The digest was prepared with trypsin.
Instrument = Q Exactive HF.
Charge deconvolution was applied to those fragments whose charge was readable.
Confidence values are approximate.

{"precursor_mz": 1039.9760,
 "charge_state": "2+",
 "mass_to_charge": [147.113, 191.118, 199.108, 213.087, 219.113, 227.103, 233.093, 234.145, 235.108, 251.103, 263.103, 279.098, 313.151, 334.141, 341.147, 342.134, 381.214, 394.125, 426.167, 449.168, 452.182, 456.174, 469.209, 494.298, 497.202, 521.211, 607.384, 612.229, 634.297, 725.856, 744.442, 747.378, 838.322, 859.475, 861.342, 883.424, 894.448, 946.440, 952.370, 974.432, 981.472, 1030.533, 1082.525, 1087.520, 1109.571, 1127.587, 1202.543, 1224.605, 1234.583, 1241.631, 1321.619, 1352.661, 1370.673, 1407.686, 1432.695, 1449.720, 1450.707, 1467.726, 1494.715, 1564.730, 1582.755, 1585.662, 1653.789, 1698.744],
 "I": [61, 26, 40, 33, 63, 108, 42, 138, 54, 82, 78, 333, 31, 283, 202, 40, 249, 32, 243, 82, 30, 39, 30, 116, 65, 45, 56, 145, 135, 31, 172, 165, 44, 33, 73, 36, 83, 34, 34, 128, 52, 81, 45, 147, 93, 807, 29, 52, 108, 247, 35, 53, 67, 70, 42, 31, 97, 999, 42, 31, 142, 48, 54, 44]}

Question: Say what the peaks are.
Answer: 147.113 is y1 +K; 234.145 is y2 +S; 381.214 is y3 +F; 494.298 is y4 +I; 607.384 is y5 +L; 744.442 is y6 +H; 859.475 is y7 +D; 1030.533 is y9 +GN; 1127.587 is y10 +P; 1241.631 is y11 +N; 1370.673 is y12 +E; 1467.726 is y13 +P; 1582.755 is y14 +D; 1653.789 is y15 +A; 279.098 is b2 +YD; 426.167 is b3 +F; 497.202 is b4 +A; 612.229 is b5 +D; 838.322 is b7 +PE; 952.370 is b8 +N; 1585.662 is b14; 1698.744 is b15 +I; 1109.571 is y10-H2O; 1224.605 is y11-NH3; 1352.661 is y12-H2O; 1449.720 is y13-H2O; 1450.707 is y13-NH3; 725.856 is y13-NH3++; 1564.730 is y14-H2O; 251.103 is a2; 469.209 is a4; 191.118 is int(FA-CO); 199.108 is int(PE-CO); 213.087 is int(DP); 219.113 is int(FA); 227.103 is int(PE); 235.108 is int(FS); 263.103 is int(DF); 334.141 is int(DFA); 341.147 is int(PEN); 449.168 is int(DFAD); 456.174 is int(DPEN); 521.211 is int(PGNDH); 634.297 is int(PGNDHL)

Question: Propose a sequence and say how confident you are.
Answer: {"YDFADPENPGNDHLIFSK": "confident, 99%"}

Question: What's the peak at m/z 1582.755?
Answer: m/z 1582.755, ion y14, the last 14 residues (DPENPGNDHLIFSK), charge 1+.

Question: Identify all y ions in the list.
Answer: y1, y2, y3, y4, y5, y6, y7, y9, y10, y11, y12, y13, y14 and y15.

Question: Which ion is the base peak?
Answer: m/z 1467.726 is due to y13, that is, the last 13 residues (PENPGNDHLIFSK), charge 1+.